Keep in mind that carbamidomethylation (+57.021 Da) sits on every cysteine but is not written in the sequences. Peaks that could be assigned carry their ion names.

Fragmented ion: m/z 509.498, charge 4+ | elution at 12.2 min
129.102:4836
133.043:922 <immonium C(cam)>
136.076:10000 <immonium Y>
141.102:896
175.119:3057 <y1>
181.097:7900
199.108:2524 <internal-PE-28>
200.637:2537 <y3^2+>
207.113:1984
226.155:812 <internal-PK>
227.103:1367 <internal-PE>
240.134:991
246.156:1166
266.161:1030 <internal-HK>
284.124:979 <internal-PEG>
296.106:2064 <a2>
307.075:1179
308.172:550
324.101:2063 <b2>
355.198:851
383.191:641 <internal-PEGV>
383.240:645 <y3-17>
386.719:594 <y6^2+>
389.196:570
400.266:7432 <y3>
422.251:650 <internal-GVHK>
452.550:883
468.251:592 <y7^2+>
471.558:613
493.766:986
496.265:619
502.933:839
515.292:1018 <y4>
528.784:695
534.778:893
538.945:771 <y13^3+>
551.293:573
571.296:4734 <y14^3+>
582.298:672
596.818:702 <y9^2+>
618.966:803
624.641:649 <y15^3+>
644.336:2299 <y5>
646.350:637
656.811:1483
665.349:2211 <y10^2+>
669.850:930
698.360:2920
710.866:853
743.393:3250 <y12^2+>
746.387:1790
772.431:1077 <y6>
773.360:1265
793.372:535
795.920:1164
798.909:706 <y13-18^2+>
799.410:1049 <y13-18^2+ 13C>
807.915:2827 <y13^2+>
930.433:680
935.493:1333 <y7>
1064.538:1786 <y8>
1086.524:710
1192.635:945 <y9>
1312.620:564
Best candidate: YCPEGVHKEYKEDPKR
Est. probability: 99%
Mods: only the fixed ones; Elemental formula: C89H135N25O28S; Calculated mass: 2033.9629 Da; Matched intensity: 60%; Bond coverage: 13 of 15; Protein's organism: Homo sapiens; Precursor neutral mass: 2033.963 Da

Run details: The sample was prepared from Homo sapiens. Experimental condition: clinical group: histologically normal; time: adult; material: natural killer cells; extract: basic reversed-phase peptide fractionation; method: basic reversed-phase fractionation, LTQ Orbitrap Elite; fraction: 01. The digesting enzyme was trypsin. Peptides were fragmented with HCD.